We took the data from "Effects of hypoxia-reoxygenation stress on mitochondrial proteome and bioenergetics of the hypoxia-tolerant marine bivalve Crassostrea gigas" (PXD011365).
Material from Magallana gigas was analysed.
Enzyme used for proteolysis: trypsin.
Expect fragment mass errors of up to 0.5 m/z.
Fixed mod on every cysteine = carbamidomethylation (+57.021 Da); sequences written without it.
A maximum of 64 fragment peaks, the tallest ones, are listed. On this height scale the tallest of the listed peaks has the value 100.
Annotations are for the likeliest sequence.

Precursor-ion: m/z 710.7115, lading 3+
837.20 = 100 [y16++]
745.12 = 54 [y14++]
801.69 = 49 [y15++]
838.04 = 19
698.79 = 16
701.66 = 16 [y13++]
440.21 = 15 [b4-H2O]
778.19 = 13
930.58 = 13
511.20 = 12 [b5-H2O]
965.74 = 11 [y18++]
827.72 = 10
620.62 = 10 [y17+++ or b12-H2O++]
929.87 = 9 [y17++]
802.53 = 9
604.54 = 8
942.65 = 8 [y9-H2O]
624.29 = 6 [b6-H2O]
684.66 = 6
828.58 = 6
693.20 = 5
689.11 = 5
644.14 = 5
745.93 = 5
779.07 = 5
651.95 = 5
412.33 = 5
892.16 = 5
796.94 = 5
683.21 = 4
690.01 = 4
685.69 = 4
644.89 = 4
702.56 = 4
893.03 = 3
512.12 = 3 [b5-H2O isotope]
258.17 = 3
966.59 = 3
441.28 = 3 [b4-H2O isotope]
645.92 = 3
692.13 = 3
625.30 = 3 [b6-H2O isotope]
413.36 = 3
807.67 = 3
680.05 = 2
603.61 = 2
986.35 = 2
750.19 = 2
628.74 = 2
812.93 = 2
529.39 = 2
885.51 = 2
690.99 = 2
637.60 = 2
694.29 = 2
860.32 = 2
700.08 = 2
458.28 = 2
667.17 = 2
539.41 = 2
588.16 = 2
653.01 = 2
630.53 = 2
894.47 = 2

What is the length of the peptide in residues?
The peptide has 20 residues.

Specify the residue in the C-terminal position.
K (lysine).

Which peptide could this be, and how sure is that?
  EAAWAISNLTISGNKEQVAK 99%

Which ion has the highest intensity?
Peak m/z 837.20 -> y16++: the last 16 residues (AISNLTISGNKEQVAK), charge 2+.

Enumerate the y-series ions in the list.
y13, y14, y15, y16, y17 and y18.

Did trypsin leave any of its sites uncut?
Total missed: 1 (after K15).